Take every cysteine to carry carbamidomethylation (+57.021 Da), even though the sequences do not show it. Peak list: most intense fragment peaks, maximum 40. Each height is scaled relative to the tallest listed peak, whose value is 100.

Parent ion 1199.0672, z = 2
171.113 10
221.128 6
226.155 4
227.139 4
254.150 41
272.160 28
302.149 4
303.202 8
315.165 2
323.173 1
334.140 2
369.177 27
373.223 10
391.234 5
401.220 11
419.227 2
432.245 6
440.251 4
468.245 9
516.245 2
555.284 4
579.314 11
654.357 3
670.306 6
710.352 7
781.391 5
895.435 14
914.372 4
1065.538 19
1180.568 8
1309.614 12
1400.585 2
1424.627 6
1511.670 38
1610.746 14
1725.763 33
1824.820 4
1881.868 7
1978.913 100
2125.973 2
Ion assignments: {"y3 +GVK": 303.202, "y4 +E": 432.245, "y5 +F": 579.314, "y6 +M": 710.352, "y7 +A": 781.391, "y8 +N": 895.435, "y10 +GI": 1065.538, "y11 +D": 1180.568, "y12 +E": 1309.614, "y13 +D": 1424.627, "y14 +S": 1511.670, "y15 +V": 1610.746, "y16 +D": 1725.763, "y17 +V": 1824.820, "y18 +G": 1881.868, "y19 +P": 1978.913, "y20 +F": 2125.973, "b2 +VA": 171.113, "b3 +T": 272.160, "b4 +F": 419.227, "b3-H2O": 254.150, "b4-H2O": 401.220, "b7-H2O": 654.357, "a4": 391.234, "int. FPG": 302.149, "int. FEG": 334.140, "int. PGVD": 369.177, "int. PGVDV": 468.245}
Best candidate: VATFPGVDVSDEDGINAMFEGVK - 99%
Molecular formula: C105H161N25O37S
Calculated monoisotopic mass: 2396.1206 Da
Error: -0.3 ppm
Matched intensity: 90%
Cleavages seen: 18 of 22
Taxon: Nitrososphaera viennensis

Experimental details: Species sampled: Nitrososphaera viennensis EN76. Sample conditions: strain: EN76; material: cells; treatment: copper limitation (TETA chelator); time: 13 days; extract: TRIzol protein extract. Proteins were proteolysed with trypsin. Spectra were acquired on Q Exactive Plus. Fragments with a clear isotope pattern were recalculated as singly charged ions.